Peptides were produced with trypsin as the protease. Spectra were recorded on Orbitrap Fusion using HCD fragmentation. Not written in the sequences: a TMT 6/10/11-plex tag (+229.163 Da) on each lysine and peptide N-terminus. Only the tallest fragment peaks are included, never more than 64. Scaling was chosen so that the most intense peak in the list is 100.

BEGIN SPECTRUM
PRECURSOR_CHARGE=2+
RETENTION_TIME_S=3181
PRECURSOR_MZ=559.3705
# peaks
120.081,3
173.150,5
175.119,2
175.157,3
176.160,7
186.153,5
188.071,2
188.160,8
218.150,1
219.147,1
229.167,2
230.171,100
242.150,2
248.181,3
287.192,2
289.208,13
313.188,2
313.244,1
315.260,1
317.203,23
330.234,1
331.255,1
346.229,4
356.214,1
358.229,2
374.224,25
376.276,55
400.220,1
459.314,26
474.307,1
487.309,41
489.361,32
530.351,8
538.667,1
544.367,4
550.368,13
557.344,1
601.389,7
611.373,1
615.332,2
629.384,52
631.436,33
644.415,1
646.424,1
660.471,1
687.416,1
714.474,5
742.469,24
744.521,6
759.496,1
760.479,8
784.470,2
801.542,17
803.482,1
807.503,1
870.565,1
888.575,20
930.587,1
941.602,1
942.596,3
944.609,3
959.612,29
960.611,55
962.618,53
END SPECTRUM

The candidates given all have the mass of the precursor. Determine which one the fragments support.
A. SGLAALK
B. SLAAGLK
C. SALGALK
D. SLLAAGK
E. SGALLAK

A, that is, SGLAALK. The b and y ions that match come to 10 for A, 6 for B, 6 for C, 4 for D and 6 for E.

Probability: 90%
What each peak is: 230.171 tag ion, 242.150 int GLA, 289.208 a1, 313.188 int GLAA, 317.203 b1, 346.229 a2, 356.214 b2-H2O, 374.224 b2, 376.276 y1, 459.314 a3, 487.309 b3, 489.361 y2, 550.368 precursor-H2O++, 601.389 a5, 611.373 b5-H2O, 629.384 b5, 631.436 y4, 714.474 a6, 742.469 b6, 744.521 y5, 801.542 y6